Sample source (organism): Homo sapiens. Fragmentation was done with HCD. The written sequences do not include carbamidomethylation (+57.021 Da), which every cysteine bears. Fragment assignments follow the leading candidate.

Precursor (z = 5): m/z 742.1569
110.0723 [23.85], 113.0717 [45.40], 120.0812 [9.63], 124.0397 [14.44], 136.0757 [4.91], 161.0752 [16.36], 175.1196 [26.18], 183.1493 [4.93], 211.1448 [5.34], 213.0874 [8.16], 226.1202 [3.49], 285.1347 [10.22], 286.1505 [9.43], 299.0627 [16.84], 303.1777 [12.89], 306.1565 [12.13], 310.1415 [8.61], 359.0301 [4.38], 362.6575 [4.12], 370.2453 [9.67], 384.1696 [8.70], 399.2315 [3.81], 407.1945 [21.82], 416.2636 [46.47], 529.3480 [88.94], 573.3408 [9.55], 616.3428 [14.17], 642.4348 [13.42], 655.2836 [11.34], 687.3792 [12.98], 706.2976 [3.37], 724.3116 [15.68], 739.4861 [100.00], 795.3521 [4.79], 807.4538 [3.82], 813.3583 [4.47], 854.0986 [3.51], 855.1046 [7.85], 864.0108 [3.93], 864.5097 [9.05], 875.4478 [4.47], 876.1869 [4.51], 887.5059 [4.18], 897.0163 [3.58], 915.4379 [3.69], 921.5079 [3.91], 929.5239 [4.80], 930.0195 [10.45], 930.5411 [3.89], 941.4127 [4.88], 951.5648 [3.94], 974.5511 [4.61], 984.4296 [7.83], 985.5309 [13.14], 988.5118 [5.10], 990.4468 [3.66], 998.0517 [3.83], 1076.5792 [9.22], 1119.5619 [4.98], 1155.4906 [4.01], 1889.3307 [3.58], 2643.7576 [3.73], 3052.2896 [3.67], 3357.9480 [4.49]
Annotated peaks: 175.1196 y1, 303.1777 y2, 416.2636 y3, 529.3480 y4, 642.4348 y5, 739.4861 y6, 370.2453 y6^2+, 951.5648 y8, 573.3408 y10^2+, 807.4538 y14^2+, 864.0108 y15^2+, 929.5239 y16^2+, 998.0517 y17^2+, 286.1505 y2-NH3, 399.2315 y3-NH3, 183.1493 internal-PL-CO, 211.1448 internal-PL, 213.0874 internal-PD, 226.1202 internal-PQ, 285.1347 internal-HF, 306.1565 internal-PAH, 310.1415 internal-PPD, 407.1945 internal-PPPD, 655.2836 internal-PAHFSD, 110.0723 Imm-H, 120.0812 Imm-F, 136.0757 Imm-Y, 930.0195 y16^2+ 13C
Candidate: M(+15.99)PAHFSDSAQTEACYHMLSRPQPPPDPLLLQR, moderate or MPAHFSDSAQTEACYHM(+15.99)LSRPQPPPDPLLLQR, very weak
These differ only in where the modification sits.
Species: Homo sapiens
Precursor neutral mass: 3705.748 Da